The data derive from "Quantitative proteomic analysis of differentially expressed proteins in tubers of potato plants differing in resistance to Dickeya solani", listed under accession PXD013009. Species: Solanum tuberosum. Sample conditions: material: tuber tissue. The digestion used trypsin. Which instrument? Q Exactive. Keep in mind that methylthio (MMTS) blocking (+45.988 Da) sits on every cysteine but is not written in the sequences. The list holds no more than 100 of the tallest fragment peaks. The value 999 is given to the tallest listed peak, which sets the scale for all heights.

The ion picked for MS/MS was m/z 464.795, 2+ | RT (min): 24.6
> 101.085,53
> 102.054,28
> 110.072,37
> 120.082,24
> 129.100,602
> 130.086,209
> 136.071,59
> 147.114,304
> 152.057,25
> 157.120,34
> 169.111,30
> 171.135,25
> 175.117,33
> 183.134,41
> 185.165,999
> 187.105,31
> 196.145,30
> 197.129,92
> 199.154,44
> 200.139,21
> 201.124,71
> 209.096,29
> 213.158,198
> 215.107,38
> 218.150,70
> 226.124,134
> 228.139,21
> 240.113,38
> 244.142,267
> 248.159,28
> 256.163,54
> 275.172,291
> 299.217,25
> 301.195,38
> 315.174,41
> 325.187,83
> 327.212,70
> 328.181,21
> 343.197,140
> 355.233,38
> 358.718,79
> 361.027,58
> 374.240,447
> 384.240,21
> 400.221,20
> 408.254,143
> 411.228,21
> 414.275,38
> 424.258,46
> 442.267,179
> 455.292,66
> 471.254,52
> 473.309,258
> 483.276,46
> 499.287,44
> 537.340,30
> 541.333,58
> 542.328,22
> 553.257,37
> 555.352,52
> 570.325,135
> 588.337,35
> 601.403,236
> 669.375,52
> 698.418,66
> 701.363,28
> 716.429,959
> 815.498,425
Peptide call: IVDKVVGAK
Probability correct: 99%
PTMs: none | Elemental formula: C42H77N11O12 | Matched intensity: 65% | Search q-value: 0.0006 | Observed mass: 927.575 Da
Matched peaks: 147.114: y1 +K | 218.150: y2 +A | 275.172: y3 +G | 374.240: y4 +V | 473.309: y5 +V | 601.403: y6 +K | 716.429: y7 +D | 358.718: y7++ | 815.498: y8 +V | 408.254: y8++ | 213.158: b2 +IV | 555.352: b5 +DKV | 130.086: y1-NH3 | 200.139: y2-H2O | 201.124: y2-NH3 | 698.418: y7-H2O | 537.340: b5-H2O | 185.165: a2 | 256.163: int. VVG | 343.197: int. VDK | 442.267: int. VDKV